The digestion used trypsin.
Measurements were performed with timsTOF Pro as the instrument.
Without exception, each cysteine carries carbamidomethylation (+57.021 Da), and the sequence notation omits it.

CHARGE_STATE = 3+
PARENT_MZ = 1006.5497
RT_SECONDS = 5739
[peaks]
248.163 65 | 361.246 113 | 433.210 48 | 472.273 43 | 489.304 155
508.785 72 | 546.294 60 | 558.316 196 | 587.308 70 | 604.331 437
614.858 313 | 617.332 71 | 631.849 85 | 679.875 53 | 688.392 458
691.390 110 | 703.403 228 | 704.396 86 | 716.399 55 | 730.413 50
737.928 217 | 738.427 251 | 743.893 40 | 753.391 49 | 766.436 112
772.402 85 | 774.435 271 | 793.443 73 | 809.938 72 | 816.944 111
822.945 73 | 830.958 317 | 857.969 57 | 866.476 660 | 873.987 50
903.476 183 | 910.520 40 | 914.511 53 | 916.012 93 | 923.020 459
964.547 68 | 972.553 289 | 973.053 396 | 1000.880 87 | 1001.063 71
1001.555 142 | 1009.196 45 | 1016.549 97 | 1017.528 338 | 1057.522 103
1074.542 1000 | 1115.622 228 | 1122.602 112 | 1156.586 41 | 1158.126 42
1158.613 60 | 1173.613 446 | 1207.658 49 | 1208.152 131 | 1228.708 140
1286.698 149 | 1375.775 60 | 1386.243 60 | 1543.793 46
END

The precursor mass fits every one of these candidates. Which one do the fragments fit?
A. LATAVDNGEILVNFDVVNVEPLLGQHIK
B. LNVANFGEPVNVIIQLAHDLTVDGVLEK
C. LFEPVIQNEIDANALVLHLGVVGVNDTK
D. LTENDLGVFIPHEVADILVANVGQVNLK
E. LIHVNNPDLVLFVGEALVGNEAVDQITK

Option E.

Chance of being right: 0.99
Identified fragments:
248.163 → y2+
361.246 → y3+
433.210 → int. FVGE
472.273 → y4-NH3+
489.304 → y4+
508.785 → b9++
558.316 → b10++
587.308 → y11++
604.331 → y5+
614.858 → b11++
679.875 → b12-NH3++
688.392 → b12++
691.390 → b6+
703.403 → y6+
737.928 → b13++
738.427 → b13++ isotope
743.893 → y14++
766.436 → b14++
772.402 → y15++
774.435 → y7+
830.958 → b15++
857.969 → b16-NH3++
866.476 → b16++
903.476 → b8+
914.511 → b17-NH3++
923.020 → b17++
972.553 → b18++
973.053 → b18++ isotope
1000.880 → precursor-NH3+++
1001.063 → b19++
1001.555 → y19++
1016.549 → b9+
1017.528 → y9+
1057.522 → y10-NH3+
1074.542 → y10+
1115.622 → b10+
1122.602 → b21++
1156.586 → y11-NH3+
1158.126 → b22++
1173.613 → y11+
1207.658 → b23++
1208.152 → b23++ isotope
1228.708 → b11+
1286.698 → y12+
1375.775 → b12+
1543.793 → y15+